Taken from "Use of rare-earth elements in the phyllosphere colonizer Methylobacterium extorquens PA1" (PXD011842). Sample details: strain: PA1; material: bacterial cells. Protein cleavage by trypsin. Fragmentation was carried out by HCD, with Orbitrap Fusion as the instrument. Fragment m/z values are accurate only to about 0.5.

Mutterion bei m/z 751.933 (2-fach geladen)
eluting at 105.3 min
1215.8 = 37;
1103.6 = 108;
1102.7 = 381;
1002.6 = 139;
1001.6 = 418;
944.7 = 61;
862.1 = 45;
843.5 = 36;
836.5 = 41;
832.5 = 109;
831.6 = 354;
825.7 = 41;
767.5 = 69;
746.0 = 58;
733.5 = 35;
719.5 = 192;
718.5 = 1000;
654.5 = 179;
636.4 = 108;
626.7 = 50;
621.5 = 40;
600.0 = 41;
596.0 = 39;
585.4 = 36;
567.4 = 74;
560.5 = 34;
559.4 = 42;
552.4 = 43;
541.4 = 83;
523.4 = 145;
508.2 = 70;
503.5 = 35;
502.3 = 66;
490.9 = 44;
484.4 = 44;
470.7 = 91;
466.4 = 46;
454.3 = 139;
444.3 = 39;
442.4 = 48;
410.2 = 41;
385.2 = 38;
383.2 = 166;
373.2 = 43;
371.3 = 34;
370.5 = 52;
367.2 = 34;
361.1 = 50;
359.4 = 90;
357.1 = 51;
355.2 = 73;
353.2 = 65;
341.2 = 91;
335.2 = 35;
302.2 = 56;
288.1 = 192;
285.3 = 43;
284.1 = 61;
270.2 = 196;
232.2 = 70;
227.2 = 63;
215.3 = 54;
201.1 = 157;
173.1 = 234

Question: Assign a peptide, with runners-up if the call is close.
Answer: SLSLTGLLPLFEGR
Estimated confidence: secure, 99%
Next best: none

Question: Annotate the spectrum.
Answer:
- a2, 173.1
- b2, 201.1
- y2-NH3, 215.3
- y2, 232.2
- b3-H2O, 270.2
- b3, 288.1
- y3, 361.1
- b4-H2O, 383.2
- b5-H2O, 484.4
- b5, 502.3
- y4, 508.2
- b6-H2O, 541.4
- b6, 559.4
- b7-H2O, 654.5
- y6, 718.5
- y6 13C, 719.5
- b8-H2O, 767.5
- y7, 831.6
- y7 13C, 832.5
- y8, 944.7
- y9, 1001.6
- y9 13C, 1002.6
- y10, 1102.7
- y10 13C, 1103.6
- y11, 1215.8

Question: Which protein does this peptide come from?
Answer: Putative haloacid dehalogenase family hydrolase (TK0001_2431, A0A2N9AP07), residues 124 to 137.

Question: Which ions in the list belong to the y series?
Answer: y2, y3, y4, y6, y7, y8, y9, y10 and y11.

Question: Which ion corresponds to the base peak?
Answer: At m/z 718.5: y6, corresponding to the last 6 residues (PLFEGR), charge 1+.

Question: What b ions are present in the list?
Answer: b2, b3, b5 and b6.